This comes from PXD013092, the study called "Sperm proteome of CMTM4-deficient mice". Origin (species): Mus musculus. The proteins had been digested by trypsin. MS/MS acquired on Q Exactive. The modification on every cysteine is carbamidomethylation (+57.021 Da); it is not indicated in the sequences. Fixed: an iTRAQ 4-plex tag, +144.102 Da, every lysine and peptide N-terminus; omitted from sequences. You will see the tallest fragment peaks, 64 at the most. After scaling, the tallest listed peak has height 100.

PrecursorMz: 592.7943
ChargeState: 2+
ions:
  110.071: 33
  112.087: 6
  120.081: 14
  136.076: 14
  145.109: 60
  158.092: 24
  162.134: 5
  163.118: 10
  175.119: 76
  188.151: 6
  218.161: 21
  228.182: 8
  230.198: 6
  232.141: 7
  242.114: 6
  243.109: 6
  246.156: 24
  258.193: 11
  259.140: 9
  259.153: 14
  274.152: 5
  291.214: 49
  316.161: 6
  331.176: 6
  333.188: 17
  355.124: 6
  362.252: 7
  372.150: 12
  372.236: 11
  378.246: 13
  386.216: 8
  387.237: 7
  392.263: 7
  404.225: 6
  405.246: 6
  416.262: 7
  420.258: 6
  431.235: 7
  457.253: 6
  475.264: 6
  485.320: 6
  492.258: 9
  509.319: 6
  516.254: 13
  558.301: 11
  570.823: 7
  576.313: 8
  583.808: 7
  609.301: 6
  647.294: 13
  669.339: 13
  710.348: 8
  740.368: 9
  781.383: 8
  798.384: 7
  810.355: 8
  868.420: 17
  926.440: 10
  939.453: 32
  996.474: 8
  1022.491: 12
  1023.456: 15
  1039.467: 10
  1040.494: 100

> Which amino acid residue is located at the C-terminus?
R, that is, arginine.

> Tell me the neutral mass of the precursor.
From (m/z − 1.00728) × 2 we get 1183.574 Da.

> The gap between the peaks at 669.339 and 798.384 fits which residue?
The observed gap, 129.045, agrees with the residue mass of glutamate (E), 129.043.

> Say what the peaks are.
- y1, 175.12
- y5, 669.34
- y6, 798.38
- y7, 926.44
- b1, 259.15
- b3, 516.25
- b4, 647.29
- b5, 810.36
- y1-NH3, 158.09
- y2-NH3, 259.14
- Imm-R-NH3, 112.09
- Imm-Y, 136.08
- tag ion, 145.11

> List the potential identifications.
NQEMYVTR
Probability: 0.99
Other possibilities: n/a

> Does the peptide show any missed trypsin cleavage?
No missed sites.

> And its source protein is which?
Tektin-like protein 1 (Tektl1, Q9D4K7), residues 368 to 375.